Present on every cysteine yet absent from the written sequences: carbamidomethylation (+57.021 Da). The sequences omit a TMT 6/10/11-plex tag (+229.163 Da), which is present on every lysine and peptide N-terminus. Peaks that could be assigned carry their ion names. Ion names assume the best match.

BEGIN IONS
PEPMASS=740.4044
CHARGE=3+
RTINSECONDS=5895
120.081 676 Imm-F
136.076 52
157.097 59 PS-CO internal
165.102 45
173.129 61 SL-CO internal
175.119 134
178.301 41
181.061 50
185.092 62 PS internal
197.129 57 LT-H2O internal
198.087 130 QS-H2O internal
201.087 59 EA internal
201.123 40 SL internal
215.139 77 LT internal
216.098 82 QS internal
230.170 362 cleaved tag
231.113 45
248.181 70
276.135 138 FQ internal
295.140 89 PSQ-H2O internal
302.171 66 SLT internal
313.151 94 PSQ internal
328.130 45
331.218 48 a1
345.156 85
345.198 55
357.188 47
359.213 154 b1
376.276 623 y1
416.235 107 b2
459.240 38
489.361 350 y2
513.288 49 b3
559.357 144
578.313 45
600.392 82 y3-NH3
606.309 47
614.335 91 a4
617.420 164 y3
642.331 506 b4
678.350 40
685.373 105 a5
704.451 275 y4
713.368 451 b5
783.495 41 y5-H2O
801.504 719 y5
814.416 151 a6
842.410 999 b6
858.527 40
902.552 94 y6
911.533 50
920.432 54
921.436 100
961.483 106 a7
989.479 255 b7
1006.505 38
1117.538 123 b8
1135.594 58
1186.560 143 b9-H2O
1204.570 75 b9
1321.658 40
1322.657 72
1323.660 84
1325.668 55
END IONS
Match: EGPEAEFQSLTPSQIK (near certain)
Monoisotopic mass: 2218.1887 Da
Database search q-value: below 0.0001
Taxon: Mus musculus
Order not shown by the fragments: none

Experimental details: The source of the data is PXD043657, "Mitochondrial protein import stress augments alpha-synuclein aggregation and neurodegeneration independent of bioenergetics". Species of origin: Mus musculus. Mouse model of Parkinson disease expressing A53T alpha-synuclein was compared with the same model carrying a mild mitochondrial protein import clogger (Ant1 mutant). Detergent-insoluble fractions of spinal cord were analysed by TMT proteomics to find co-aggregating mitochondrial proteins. Sample conditions: material: spinal cord, Triton X-100 insoluble fraction; extract: 0.5% Triton X-100 insoluble fraction. Peptides were produced with trypsin as the protease. The measurements were made on Orbitrap Fusion Lumos.